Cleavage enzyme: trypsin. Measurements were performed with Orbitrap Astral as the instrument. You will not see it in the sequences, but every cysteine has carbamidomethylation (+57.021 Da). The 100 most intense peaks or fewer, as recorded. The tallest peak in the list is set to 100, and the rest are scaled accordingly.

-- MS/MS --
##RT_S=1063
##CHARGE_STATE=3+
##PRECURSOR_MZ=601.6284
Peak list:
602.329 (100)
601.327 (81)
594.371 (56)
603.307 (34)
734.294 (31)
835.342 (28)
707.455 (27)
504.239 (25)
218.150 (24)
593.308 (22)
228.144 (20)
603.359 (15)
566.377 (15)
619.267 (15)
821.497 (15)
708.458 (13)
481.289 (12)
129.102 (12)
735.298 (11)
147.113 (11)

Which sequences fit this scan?
ARPVGILNM[+15.9949]TDDGGGDAK [0.99]

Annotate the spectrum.
y1-H2O at 129.102; y1 at 147.113; y2 at 218.150; b2 at 228.144; b5 at 481.289; y6 at 504.239; a6 at 566.377; b6 at 594.371; y7 at 619.267; b7 at 707.455; b7 isotope at 708.458; y8 at 734.294; y8 isotope at 735.298; b8 at 821.497; y9 at 835.342

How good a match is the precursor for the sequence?
Using the theoretical m/z of 601.6282, one obtains an error of +0.3 ppm.

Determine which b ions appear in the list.
b2, b5, b6, b7 and b8.

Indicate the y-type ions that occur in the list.
y1, y2, y6, y7, y8 and y9.